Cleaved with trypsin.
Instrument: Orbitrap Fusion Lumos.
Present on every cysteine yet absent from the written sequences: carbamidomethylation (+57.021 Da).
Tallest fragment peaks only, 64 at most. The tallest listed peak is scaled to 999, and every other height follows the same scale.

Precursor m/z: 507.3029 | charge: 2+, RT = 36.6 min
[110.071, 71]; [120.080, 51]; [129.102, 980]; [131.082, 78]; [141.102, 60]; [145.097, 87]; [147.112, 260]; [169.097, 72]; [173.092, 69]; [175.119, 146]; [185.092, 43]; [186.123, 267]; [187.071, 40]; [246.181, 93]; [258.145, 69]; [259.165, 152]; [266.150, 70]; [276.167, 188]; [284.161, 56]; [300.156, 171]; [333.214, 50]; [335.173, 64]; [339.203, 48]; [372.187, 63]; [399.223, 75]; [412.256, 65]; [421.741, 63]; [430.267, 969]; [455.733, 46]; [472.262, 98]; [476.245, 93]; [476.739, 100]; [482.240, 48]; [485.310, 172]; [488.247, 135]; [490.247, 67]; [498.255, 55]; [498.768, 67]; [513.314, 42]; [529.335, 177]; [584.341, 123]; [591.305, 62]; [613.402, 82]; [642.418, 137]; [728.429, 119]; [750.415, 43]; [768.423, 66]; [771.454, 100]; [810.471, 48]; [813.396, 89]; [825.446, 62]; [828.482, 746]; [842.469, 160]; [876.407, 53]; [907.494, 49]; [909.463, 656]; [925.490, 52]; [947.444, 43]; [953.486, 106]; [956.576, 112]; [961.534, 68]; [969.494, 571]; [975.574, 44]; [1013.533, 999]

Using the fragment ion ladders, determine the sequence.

The precursor sits at m/z 507.3029 with charge 2+, so the neutral mass is 1012.591 Da.

We read the y series from the C-terminus, starting from water plus a proton (19.018):
y1 147.112: +128.094 = K
y2 246.181: +99.069 = V
y3 333.214: +87.033 = S
y4 430.267: +97.053 = P
y5 529.335: +99.068 = V
y6 642.418: +113.083 = L/I
y7 771.454: +129.036 = E
y8 828.482: +57.028 = G
y9 956.576: +128.094 = K
Remainder from the last y ion to MH+: 57.02 = G

b-ion ladder, read starting at the N-terminus, from a single proton (1.007):
b2 186.123: +185.116 = a gap that may be G + K (this step gives no order)
b(n) 372.187: +186.064 = a gap that may be W, or A + D, or E + G (this step gives no order)
b(n) 584.341: +212.154 = a gap that may be L/I + V (this step gives no order)
b(n) 768.423: +184.082 = a gap that may be P + S (this step gives no order)
From the last b ion to the whole peptide (MH+ - H2O): 227.16 = a gap that may be K + V (this step gives no order)

GKGEIVPSVK, calculated mass 1012.592 Da, is the peptide that was matched. Caveat: nothing in these steps tells L from I.

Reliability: 0.99
Peak identities:
129.102,y1-H2O+
147.112,y1+
169.097,b2-NH3+
186.123,b2+
246.181,y2+
284.161,b6-NH3++
300.156,internal GEI
333.214,y3+
372.187,b4+
399.223,internal GEIV
412.256,y4-H2O+
430.267,y4+
529.335,y5+
584.341,b6+
642.418,y6+
750.415,b8-H2O+
768.423,b8+
771.454,y7+
810.471,y8-H2O+
828.482,y8+
956.576,y9+
Likely co-fragmented peptide: ATNDKPLQK (2+), giving b2+ 173.092, y4+ 485.310, y5+ 613.402, y6+ 728.429, y7+ 842.469